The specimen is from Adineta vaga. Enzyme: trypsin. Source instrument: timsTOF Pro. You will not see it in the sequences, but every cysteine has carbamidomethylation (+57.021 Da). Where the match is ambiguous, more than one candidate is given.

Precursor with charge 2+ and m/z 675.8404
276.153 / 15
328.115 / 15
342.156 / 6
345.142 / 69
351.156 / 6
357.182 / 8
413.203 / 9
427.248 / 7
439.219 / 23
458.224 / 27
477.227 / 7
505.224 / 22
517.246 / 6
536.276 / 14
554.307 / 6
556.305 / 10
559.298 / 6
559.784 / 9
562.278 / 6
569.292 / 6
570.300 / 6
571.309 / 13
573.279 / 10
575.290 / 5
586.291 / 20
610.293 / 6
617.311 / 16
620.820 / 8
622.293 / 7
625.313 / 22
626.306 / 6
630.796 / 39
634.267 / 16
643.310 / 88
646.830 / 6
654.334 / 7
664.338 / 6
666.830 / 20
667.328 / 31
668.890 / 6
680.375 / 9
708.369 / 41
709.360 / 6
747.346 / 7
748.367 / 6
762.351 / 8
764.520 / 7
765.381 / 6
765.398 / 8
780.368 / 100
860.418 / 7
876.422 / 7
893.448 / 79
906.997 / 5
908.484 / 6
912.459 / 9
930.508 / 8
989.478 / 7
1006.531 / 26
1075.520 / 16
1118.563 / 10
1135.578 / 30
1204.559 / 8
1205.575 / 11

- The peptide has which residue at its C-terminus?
  K, lysine.

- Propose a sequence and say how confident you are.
  1. TNELLHGFYEK - near certain

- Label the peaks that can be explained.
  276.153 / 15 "y(2)"
328.115 / 15 "b(3)-17"
342.156 / 6 "HGF internal"
345.142 / 69 "b(3)"
351.156 / 6 "?"
357.182 / 8 "?"
413.203 / 9 "?"
427.248 / 7 "?"
439.219 / 23 "y(3)"
458.224 / 27 "b(4)"
477.227 / 7 "?"
505.224 / 22 "?"
517.246 / 6 "?"
536.276 / 14 "?"
554.307 / 6 "?"
556.305 / 10 "?"
559.298 / 6 "?"
559.784 / 9 "y(9)-17^2+"
562.278 / 6 "?"
569.292 / 6 "?"
570.300 / 6 "?"
571.309 / 13 "b(5)"
573.279 / 10 "?"
575.290 / 5 "?"
586.291 / 20 "y(4)"
610.293 / 6 "?"
617.311 / 16 "?"
620.820 / 8 "?"
622.293 / 7 "?"
625.313 / 22 "y(10)^2+"
626.306 / 6 "?"
630.796 / 39 "?"
634.267 / 16 "?"
643.310 / 88 "y(5)"
646.830 / 6 "?"
654.334 / 7 "?"
664.338 / 6 "?"
666.830 / 20 "p-18^2+"
667.328 / 31 "p-17^2+"
668.890 / 6 "?"
680.375 / 9 "a(6)"
708.369 / 41 "b(6)"
709.360 / 6 "?"
747.346 / 7 "?"
748.367 / 6 "b(7)-17"
762.351 / 8 "y(6)-18"
764.520 / 7 "?"
765.381 / 6 "b(7)"
765.398 / 8 "?"
780.368 / 100 "y(6)"
860.418 / 7 "?"
876.422 / 7 "y(7)-17"
893.448 / 79 "y(7)"
906.997 / 5 "?"
908.484 / 6 "?"
912.459 / 9 "b(8)"
930.508 / 8 "?"
989.478 / 7 "?"
1006.531 / 26 "y(8)"
1075.520 / 16 "b(9)"
1118.563 / 10 "y(9)-17"
1135.578 / 30 "y(9)"
1204.559 / 8 "b(10)"
1205.575 / 11 "?"

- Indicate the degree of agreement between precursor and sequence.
  By calculation the m/z is 675.8381, which means an error of +3.5 ppm.

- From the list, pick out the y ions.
  y2, y3, y4, y5, y6, y7, y8, y9 and y10.

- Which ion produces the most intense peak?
  Assignment for m/z 780.368: y(6), i.e. the last 6 residues (HGFYEK), charge 1+.